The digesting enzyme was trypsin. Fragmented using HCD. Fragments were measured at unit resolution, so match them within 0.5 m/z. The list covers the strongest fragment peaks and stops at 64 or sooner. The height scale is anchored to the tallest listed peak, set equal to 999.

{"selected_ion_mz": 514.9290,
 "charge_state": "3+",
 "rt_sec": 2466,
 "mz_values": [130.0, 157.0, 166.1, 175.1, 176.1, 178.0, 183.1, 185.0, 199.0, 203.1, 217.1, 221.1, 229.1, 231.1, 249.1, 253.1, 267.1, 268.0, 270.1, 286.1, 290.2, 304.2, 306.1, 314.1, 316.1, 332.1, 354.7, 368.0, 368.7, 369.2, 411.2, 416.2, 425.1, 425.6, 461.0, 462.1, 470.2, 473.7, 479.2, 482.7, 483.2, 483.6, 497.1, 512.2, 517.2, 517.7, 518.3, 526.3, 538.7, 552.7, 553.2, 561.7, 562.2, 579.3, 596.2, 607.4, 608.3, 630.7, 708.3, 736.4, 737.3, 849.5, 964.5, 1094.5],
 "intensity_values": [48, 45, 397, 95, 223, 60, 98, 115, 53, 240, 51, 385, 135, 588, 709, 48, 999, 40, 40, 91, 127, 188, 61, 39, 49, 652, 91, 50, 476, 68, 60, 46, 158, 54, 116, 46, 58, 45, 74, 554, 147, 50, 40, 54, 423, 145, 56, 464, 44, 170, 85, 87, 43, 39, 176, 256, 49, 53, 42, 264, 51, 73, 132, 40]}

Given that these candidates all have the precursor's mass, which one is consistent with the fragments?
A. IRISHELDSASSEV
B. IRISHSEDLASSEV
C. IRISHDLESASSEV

Choice A (IRISHELDSASSEV).

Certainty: firm, 99%
Ion assignments:
ion	m/z
y2-18	229.1
b2-17	253.1
b2	270.1
b5^2+	304.2
y3-18	316.1
b6^2+	368.7
b7^2+	425.1
b4	470.2
b8^2+	482.7
b9-18^2+	517.2
b9^2+	526.3
b10-18^2+	552.7
b10^2+	561.7
y6	579.3
b11-18^2+	596.2
b5	607.4
b5 M+1	608.3
b6	736.4
b6 M+1	737.3
b7	849.5
b8	964.5